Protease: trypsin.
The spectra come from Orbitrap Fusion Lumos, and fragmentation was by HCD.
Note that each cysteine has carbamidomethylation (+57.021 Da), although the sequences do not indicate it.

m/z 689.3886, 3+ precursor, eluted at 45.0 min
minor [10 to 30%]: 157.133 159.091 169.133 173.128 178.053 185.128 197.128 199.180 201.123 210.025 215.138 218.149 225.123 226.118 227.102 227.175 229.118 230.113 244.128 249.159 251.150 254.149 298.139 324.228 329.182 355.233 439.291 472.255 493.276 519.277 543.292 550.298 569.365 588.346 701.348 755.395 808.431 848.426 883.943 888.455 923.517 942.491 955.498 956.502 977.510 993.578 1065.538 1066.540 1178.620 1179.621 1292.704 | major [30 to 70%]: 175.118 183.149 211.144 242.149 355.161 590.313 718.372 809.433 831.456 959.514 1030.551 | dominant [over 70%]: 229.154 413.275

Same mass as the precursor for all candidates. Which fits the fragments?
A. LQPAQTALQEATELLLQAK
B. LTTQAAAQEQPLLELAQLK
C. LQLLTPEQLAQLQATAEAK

Answer: C
b and y ions matched in the spectrum: 2 for A, 1 for B and 11 for C.

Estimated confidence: 99%
Peak assignments:
y(2)-NH3+: 201.12
y(2)+: 218.15
b(2)-NH3+: 225.12
int. ATA-H2O: 226.12
b(2)+: 242.15
int. ATA: 244.13
y(3)-H2O+: 329.18
int. PEQ: 355.16
b(3)+: 355.23
y(5)+: 519.28
b(5)+: 569.37
y(6)+: 590.31
y(7)-NH3+: 701.35
y(7)+: 718.37
y(8)+: 831.46
b(8)+: 923.52
y(9)-NH3+: 942.49
y(9)+: 959.51
y(10)+: 1030.55